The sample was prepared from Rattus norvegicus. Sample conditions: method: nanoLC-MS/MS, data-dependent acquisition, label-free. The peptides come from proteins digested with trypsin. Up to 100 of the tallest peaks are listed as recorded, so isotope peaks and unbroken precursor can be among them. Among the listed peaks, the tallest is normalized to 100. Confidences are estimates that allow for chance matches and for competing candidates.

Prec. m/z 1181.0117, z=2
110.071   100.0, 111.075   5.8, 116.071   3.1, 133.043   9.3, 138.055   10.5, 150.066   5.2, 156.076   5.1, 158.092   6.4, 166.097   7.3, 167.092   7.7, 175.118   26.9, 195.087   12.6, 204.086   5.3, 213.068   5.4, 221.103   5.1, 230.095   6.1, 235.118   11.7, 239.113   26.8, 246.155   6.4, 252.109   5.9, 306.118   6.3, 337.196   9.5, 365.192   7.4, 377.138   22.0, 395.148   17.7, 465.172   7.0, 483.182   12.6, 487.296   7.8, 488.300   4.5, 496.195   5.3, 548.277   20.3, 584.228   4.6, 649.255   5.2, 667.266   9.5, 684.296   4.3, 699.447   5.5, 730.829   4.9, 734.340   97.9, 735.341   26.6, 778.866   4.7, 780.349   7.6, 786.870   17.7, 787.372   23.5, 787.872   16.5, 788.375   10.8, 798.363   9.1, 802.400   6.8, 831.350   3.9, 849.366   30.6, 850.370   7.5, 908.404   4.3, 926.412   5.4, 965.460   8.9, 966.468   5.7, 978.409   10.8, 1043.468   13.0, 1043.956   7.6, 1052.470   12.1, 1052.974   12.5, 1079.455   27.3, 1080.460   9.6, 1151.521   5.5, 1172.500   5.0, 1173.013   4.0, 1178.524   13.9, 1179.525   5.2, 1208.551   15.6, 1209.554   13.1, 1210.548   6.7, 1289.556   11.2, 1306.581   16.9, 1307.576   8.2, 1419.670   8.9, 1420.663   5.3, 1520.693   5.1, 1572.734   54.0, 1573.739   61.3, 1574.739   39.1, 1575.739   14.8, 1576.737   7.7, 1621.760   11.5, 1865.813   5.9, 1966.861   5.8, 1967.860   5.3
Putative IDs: {"C[+57.0215]PHTEDTTIQVTEN[+0.9840]GESSQAR": "99%"}
Formula: C93H149N29O41S
Mass error: -4.1 ppm
Intensity explained: 57%
Bonds covered: 14 of 20
From protein: Uromodulin (Umod, P27590)
Protein's organism: Rattus norvegicus
Order taken from the database: C1-P2, E5-D6, G15-E16, S17-Q19
Matched peaks: 175.118 y1, 246.155 y2, 548.277 y5, 734.340 y7, 849.366 y8, 978.409 y9, 1079.455 y10, 1178.524 y11, 1306.581 y12, 1419.670 y13, 1621.760 y15, 1865.813 y17, 1966.861 y18, 1052.470 y19++, 395.148 b3, 496.195 b4, 158.092 y1-NH3, 831.350 y8-H2O, 1289.556 y12-NH3, 1043.468 y19-H2O++, 1043.956 y19-NH3++, 377.138 b3-H2O, 133.043 a1, 230.095 a2, 1172.500 p-NH3++, 221.103 int. HT-H2O, 235.118 int. PH, 239.113 int. HT, 483.182 int. HTED, 110.071 H immonium, 111.075 H immonium isotope, 735.341 y7 isotope, 850.370 y8 isotope, 1052.974 y19++ isotope, 1080.460 y10 isotope, 1179.525 y11 isotope, 1307.576 y12 isotope, 1420.663 y13 isotope, 1967.860 y18 isotope